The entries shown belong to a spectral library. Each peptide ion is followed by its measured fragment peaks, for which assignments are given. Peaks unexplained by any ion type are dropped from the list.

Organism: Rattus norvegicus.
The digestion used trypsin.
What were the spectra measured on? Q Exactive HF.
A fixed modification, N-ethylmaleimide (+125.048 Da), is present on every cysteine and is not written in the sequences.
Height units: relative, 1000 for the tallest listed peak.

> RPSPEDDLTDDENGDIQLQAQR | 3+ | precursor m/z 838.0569
(175.1183 455) [y(1)]
(231.0605 109) [internal-DD]
(303.1762 309) [y(2)]
(332.1073 163) [internal-TDD]
(374.2138 627) [y(3)]
(485.2431 107) [y(4)-NH3]
(502.2697 683) [y(4)]
(563.2760 143) [y(10)-NH3²⁺]
(615.3562 971) [y(5)]
(682.3157 228) [b(6)]
(726.3817 294) [y(6)-NH3]
(743.4202 1000) [y(6)]
(797.3409 720) [b(7)]
(828.8314 123) [b(15)²⁺]
(856.4998 425) [y(7)]
(910.4275 624) [b(8)]
(971.5179 251) [y(8)]
(1011.4786 368) [b(9)]
(1028.5474 440) [y(9)]
(1126.5096 361) [b(10)]
(1142.5764 516) [y(10)]
(1241.5265 396) [b(11)]
(1370.5707 257) [b(12)]
(1501.6812 132) [y(13)]
(1769.7627 110) [b(16)]
Confidence in the match: 0.99

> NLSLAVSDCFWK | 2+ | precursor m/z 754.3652
(120.0807 303) [immonium F]
(129.1021 226) [y(1)-H2O]
(130.0865 93) [y(1)-NH3]
(143.1174 81) [internal-AV-CO]
(147.1124 150) [y(1)]
(159.0909 128) [immonium W]
(171.1119 61) [internal-AV]
(173.1282 107) [internal-LS-CO]
(183.1124 209) [internal-LS-H2O]
(185.1279 51) [internal-LA]
(200.1389 1000) [a(2)]
(201.1224 153) [internal-LS]
(211.1079 107) [b(2)-NH3]
(228.1337 564) [b(2)]
(254.1488 127) [internal-SLA-H2O]
(258.1443 43) [internal-AVS]
(272.1599 84) [internal-SLA]
(297.1549 441) [b(3)-H2O]
(315.1664 141) [b(3)]
(333.1904 188) [y(2)]
(376.1318 45) [internal-CF]
(410.2387 75) [b(4)-H2O]
(431.1215 66) [internal-SDC]
(480.2593 94) [y(3)]
(499.2839 41) [b(5)]
(578.1899 51) [internal-SDCF]
(708.3168 155) [y(4)]
(823.3435 70) [y(5)]
(910.3734 279) [y(6)]
(1009.4402 237) [y(7)]
(1080.4772 303) [y(8)]
(1193.5607 139) [y(9)]
(1280.5983 277) [y(10)]
Confidence in the match: 0.99

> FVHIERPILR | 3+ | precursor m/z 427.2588
(110.0713 497) [immonium H]
(112.0867 53) [immonium R-NH3]
(120.0807 1000) [immonium F]
(158.0919 45) [y(1)-NH3]
(175.1186 339) [y(1)]
(211.1430 35) [internal-PI]
(219.1486 369) [a(2)]
(223.1548 156) [internal-HI-CO]
(237.1343 63) [internal-VH]
(247.1434 35) [b(2)]
(251.1492 83) [internal-HI]
(288.2023 40) [y(2)]
(327.7216 52) [y(5)²⁺]
(345.2127 637) [y(8)³⁺]
(378.2334 47) [y(9)³⁺]
(378.5711 48) [y(9)³⁺ isotope]
(384.2033 44) [b(3)]
(392.2440 149) [y(6)²⁺]
(448.7865 515) [y(7)²⁺]
(498.3395 119) [y(4)]
(508.8043 119) [y(8)-NH3²⁺]
(517.3164 806) [y(8)²⁺]
(566.8497 132) [y(9)²⁺]
(766.4596 83) [y(6)-NH3]
(879.5403 54) [y(7)-NH3]
Confidence in the match: 0.99

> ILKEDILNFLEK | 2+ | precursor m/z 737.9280
(102.0551 28) [immonium E]
(120.0806 191) [immonium F]
(129.1018 1000) [y(1)-H2O]
(130.0858 89) [y(1)-NH3]
(147.1122 182) [y(1)]
(199.1797 356) [a(2)]
(227.1752 92) [b(2)]
(228.1329 37) [internal-LN]
(242.1856 132) [internal-LK]
(258.1439 151) [y(2)-H2O]
(276.1545 102) [y(2)]
(355.2672 26) [b(3)]
(358.1605 40) [internal-EDI]
(371.2290 30) [y(3)-H2O]
(373.1706 29) [internal-KED]
(375.2016 49) [internal-LNF]
(389.2404 77) [y(3)]
(484.3120 87) [b(4)]
(536.3067 85) [y(4)]
(599.3398 85) [b(5)]
(616.3293 75) [y(10)-NH3²⁺]
(624.8426 374) [y(10)²⁺]
(650.3484 128) [y(5)]
(681.3887 103) [y(11)²⁺]
(712.4203 31) [b(6)]
(763.4335 140) [y(6)]
(876.5190 94) [y(7)]
(939.5504 31) [b(8)]
(973.5392 58) [y(8)-H2O]
(974.5183 54) [y(8)-NH3]
(991.5444 188) [y(8)]
(1086.6042 38) [b(9)]
(1102.5731 73) [y(9)-H2O]
(1120.5853 413) [y(9)]
(1248.6812 194) [y(10)]
(1361.7521 27) [y(11)]
Confidence in the match: 0.99

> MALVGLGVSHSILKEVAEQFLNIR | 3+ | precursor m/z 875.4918
(203.0843 882) [b(2)]
(316.1679 833) [b(3)]
(402.2430 90) [y(3)]
(472.2565 102) [b(5)]
(515.3283 93) [y(4)]
(662.4028 130) [y(5)]
(673.8686 76) [y(11)²⁺]
(768.4279 95) [b(15)²⁺]
(770.4316 77) [y(21)³⁺]
(790.4581 193) [y(6)]
(898.9983 104) [y(15)²⁺]
(919.4970 255) [y(7)]
(942.5236 192) [y(16)²⁺]
(990.5350 489) [y(8)]
(1020.5643 525) [y(18)²⁺]
(1077.1080 159) [y(19)²⁺]
(1089.5994 253) [y(9)]
(1096.6050 108) [y(20)-H2O²⁺]
(1105.6185 1000) [y(20)²⁺]
(1155.1621 428) [y(21)²⁺]
(1211.7023 156) [y(22)²⁺]
(1218.6469 310) [y(10)]
(1247.1967 101) [y(23)²⁺]
(1278.7236 85) [b(13)]
(1346.7350 221) [y(11)]
(1459.8192 200) [y(12)]
(1572.9038 83) [y(13)]
(1659.9594 114) [y(14)]
Confidence in the match: 0.99